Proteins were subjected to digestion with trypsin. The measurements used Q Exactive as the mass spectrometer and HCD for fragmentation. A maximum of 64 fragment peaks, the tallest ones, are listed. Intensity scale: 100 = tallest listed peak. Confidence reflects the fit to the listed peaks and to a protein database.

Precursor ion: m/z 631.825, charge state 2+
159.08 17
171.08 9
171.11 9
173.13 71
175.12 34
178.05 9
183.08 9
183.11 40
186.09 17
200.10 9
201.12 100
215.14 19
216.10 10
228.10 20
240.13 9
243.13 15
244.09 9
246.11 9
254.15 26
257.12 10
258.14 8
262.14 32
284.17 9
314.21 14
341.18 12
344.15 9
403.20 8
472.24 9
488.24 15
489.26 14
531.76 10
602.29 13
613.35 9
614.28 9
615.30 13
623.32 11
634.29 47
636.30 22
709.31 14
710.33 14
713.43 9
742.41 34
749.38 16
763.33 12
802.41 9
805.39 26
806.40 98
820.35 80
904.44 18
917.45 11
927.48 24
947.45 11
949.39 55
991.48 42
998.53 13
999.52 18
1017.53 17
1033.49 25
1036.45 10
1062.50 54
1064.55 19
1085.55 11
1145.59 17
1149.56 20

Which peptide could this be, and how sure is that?
LSAGQGLM[+15.9949]QVDK (confidence 99%)

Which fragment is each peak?
201.12 is b2; 806.40 is y7; 173.13 is a2; 1062.50 is y10; 991.48 is y9; 183.11 is b2-H2O; 742.41 is y7-CH4SO; 262.14 is y2; 254.15 is b3-H2O; 927.48 is y9-CH4SO; 636.30 is y5; 1149.56 is y11; 186.09 is internal GQ; 159.08 is internal SA; 749.38 is y6; 489.26 is y4; 998.53 is y10-CH4SO; 917.45 is y8-NH3; 623.32 is precursor-NH3 2+; 1085.55 is y11-CH4SO; 531.76 is y10 2+; 216.10 is internal SAG; 257.12 is internal AGQ; 472.24 is y4-NH3; 344.15 is internal SAGQ; 171.11 is internal GL

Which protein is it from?
Tripeptidyl-peptidase 2 (LOC104243251, A0A1U7Y430, Nicotiana sylvestris), residues 571 to 582; number of other genes with the same peptide: 2.

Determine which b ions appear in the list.
b2.

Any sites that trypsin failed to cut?
None.

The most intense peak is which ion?
It is b2 at m/z 201.12: the first 2 residues (LS), charge 1+.